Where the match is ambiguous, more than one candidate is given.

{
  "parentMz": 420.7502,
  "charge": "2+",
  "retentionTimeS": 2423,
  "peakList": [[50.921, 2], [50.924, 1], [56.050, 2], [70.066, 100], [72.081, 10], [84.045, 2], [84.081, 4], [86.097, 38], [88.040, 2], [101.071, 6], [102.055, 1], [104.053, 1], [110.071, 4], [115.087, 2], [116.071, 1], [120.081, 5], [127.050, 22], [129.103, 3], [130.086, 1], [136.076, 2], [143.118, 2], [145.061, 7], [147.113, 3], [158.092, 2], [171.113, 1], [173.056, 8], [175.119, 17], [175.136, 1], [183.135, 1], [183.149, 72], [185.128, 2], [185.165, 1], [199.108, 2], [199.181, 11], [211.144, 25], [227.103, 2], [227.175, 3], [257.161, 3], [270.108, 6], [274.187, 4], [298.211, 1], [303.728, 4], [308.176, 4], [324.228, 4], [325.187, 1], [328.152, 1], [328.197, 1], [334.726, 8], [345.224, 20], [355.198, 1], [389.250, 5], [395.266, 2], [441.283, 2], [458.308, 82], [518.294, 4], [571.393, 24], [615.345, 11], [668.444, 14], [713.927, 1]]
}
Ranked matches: {"GDPILAVR": "99%"}
Molecular formula: C37H65N11O11
Monoisotopic mass: 839.4865 Da
Precursor error: -0.8 ppm
Share of listed intensity explained: 82%
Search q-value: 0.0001
Protein's organism: Fructobacillus tropaeoli
Precursor neutral mass: 839.486 Da
Stretches of unproven order: G1-D2
Annotated peaks: [(175.119, "y1"), (274.187, "y2"), (345.224, "y3"), (458.308, "y4"), (571.393, "y5"), (668.444, "y6"), (334.726, "y6++"), (173.056, "b2"), (270.108, "b3"), (158.092, "y1-NH3"), (257.161, "y2-NH3"), (328.197, "y3-NH3"), (441.283, "y4-NH3"), (145.061, "a2"), (143.118, "int(AV-CO)"), (171.113, "int(AV)"), (183.149, "int(PI-CO)"), (185.128, "int(LA)"), (199.181, "int(IL-CO)"), (211.144, "int(PI)"), (227.175, "int(IL)"), (298.211, "int(ILA)"), (324.228, "int(PIL)"), (395.266, "int(PILA)"), (70.066, "P immonium"), (72.081, "V immonium"), (86.097, "L/I immonium"), (88.040, "D immonium")]

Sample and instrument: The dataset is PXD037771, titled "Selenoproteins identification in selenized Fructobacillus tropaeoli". Sample origin: Fructobacillus tropaeoli. Sample details: strain: CRL 2034; material: cell-free extract; medium: MRSf; time: 24 h growth; extract: size-exclusion chromatography selenium peak fraction, trypsin digest. Enzymatic digestion was performed using trypsin. Data were collected with HCD fragmentation on Q Exactive HF.